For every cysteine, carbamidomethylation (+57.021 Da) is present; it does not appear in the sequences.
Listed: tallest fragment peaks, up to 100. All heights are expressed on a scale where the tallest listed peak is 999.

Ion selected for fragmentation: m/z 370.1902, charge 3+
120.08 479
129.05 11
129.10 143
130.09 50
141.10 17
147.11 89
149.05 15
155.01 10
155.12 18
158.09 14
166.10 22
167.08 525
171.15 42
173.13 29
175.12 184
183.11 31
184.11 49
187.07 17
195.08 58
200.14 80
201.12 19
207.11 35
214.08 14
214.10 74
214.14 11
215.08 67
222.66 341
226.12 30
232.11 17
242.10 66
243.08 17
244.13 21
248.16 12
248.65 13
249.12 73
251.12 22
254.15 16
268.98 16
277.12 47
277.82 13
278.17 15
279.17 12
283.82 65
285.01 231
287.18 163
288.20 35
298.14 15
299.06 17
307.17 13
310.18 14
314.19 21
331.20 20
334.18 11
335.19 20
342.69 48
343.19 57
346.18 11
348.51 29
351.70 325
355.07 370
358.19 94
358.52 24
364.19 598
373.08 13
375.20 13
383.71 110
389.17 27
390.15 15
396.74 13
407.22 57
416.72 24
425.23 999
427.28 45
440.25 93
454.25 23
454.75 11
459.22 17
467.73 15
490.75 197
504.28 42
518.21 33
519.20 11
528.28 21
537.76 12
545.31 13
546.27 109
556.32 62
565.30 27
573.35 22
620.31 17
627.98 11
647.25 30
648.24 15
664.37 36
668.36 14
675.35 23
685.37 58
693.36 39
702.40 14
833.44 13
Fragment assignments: y1 +R = 175.12; y3²⁺ +LR = 222.66; y4 +E = 573.35; y4²⁺ = 287.18; y5²⁺ +E = 351.70; y6²⁺ +F = 425.23; y6³⁺ = 283.82; y7²⁺ +M = 490.75; y1-NH3 = 158.09; y2-NH3 = 314.19; y3-NH3 = 427.28; y3-NH3²⁺ = 214.14; y4-NH3 = 556.32; y4-H2O²⁺ = 278.17; y5-NH3 = 685.37; y5-H2O²⁺ = 342.69; y6-NH3²⁺ = 416.72; b2-H2O = 242.10; b2-NH3 = 243.08; b3-H2O = 389.17; b3-NH3 = 390.15; b4-H2O = 518.21; b5-H2O = 647.25; b5-NH3 = 648.24; a2 = 232.11; p-H2O³⁺ = 364.19; internal FE-CO = 249.12; internal FE = 277.12; internal EELR = 528.28; imm(F) = 120.08
Putative IDs: {"QMFEELRR": "confident, 99%"}
Mods: none
Chemical formula: C47H77N15O14S
Calculated mass: 1107.5495 Da
Backbone bonds with an ion: 6 of 7
Precursor neutral mass: 1107.549 Da
Stretches of unproven order: L6-R7

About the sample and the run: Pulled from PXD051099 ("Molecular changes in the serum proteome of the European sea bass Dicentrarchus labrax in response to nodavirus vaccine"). Derived from Dicentrarchus labrax. Sample conditions: material: blood serum. Proteolytic enzyme: trypsin. Instrument | Orbitrap Exploris 480.